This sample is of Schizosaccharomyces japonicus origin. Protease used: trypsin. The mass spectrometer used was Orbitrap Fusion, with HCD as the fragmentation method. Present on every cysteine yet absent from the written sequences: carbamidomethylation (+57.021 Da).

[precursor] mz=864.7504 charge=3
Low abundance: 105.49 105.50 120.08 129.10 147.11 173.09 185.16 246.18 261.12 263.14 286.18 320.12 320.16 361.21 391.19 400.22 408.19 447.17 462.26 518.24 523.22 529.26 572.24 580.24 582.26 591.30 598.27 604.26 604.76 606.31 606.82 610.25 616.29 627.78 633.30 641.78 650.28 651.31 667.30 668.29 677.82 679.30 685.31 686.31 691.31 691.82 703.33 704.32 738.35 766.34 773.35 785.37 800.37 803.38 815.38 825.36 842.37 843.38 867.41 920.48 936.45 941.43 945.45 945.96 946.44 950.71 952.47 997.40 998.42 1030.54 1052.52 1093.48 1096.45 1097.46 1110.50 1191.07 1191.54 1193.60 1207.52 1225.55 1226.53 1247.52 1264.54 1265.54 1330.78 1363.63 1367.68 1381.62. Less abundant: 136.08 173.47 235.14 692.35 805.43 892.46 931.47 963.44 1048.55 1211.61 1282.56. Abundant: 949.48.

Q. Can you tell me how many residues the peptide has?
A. 24 residues in total.

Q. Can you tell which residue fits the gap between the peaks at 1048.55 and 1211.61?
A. The match is tyrosine (Y): gap 163.06, residue mass 163.06.

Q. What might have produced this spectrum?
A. TAINESSPYFDGVYVGSLTETDVK - 0.99

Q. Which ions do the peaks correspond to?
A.
imm F 120.08
y_1-H2O 129.10
imm Y 136.08
y_1 147.11
b_2 173.09
int. VY-CO 235.14
y_2 246.18
int. PY 261.12
int. VY 263.14
b_3 286.18
int. FDG 320.12
int. GVY 320.16
y_3 361.21
b_4 400.22
int. PYF 408.19
int. TETD 447.17
y_4 462.26
int. PYFD 523.22
b_5 529.26
int. PYFDG 580.24
y_5 591.30
y_11++ 606.31
b_6 616.29
int. PYFDGV 679.30
b_7-H2O 685.31
y_6 692.35
b_7 703.33
b_8 800.37
y_7 805.43
y_8 892.46
y_9-H2O 931.47
y_17-H2O++ 936.45
y_9 949.48
b_9 963.44
y_10-H2O 1030.54
y_10 1048.55
b_10-NH3 1093.48
y_11-H2O 1193.60
b_11-H2O 1207.52
y_11 1211.61
b_12-H2O 1264.54
b_12-NH3 1265.54
b_12 1282.56
b_13 1381.62

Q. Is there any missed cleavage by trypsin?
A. No, none.

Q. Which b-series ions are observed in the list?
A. b2, b3, b4, b5, b6, b7, b8, b9, b12 and b13.